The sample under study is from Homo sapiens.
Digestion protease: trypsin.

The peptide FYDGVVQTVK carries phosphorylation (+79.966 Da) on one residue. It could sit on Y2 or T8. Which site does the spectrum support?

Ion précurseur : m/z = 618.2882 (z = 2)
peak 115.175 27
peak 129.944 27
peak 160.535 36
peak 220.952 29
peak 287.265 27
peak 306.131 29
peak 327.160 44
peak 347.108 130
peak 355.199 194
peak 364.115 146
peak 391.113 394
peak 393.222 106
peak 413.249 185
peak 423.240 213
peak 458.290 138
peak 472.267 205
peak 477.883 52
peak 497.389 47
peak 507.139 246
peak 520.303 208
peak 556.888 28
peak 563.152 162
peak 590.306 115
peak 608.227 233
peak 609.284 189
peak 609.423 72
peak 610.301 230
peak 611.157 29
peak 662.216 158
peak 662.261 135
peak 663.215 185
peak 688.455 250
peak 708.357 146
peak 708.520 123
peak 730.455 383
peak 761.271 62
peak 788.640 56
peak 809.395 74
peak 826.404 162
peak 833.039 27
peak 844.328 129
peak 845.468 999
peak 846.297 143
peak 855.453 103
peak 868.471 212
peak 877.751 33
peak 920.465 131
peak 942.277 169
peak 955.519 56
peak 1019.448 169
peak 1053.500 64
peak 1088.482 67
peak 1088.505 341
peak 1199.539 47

The site that agrees with b2 at 391.113, y7 at 730.455 and y8 at 845.468 is Y2 and not T8. Y2 is the site: FY(+79.97)DGVVQTVK.

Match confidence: good
Annotation: y8 at 845.468 | b2 at 391.113 | y7 at 730.455 | y9 at 1088.505 | y8^2 at 423.240 | prec-H2O^2 at 609.284 | b4 at 563.152 | b5 at 662.216